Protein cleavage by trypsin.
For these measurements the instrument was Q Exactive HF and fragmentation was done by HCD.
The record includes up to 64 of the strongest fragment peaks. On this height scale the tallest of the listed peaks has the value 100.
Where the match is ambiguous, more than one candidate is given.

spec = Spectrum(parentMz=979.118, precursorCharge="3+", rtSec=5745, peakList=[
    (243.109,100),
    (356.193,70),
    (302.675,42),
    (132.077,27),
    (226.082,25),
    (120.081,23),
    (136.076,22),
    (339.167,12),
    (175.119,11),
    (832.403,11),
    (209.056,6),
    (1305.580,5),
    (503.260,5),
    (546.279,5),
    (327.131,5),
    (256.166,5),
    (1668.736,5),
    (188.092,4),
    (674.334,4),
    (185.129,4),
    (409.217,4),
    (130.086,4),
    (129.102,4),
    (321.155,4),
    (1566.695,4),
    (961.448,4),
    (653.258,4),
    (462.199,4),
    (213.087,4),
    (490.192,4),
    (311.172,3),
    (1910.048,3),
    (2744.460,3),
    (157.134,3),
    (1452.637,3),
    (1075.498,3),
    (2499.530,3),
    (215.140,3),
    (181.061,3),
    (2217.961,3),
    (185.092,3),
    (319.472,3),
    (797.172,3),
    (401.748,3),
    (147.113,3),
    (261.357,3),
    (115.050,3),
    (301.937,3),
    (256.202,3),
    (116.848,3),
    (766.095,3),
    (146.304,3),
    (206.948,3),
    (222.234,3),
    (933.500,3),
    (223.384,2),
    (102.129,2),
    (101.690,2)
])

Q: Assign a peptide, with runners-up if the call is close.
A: NQLFPDNYYLTNFTENEGTGAHAYR
Estimated confidence: 0.99

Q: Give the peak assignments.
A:
* 243.109 = b2
* 356.193 = b3
* 226.082 = b2-17
* 120.081 = F immonium
* 136.076 = Y immonium
* 339.167 = b3-17
* 175.119 = y1
* 832.403 = y8
* 1305.580 = y12
* 503.260 = b4
* 546.279 = y4
* 327.131 = PDN internal
* 674.334 = y6
* 409.217 = y3
* 321.155 = y2-17
* 1566.695 = y14
* 961.448 = y9
* 653.258 = PDNYY internal
* 213.087 = PD internal
* 490.192 = PDNY internal
* 1452.637 = y13
* 1075.498 = y10
* 215.140 = LT internal
* 185.092 = PD-28 internal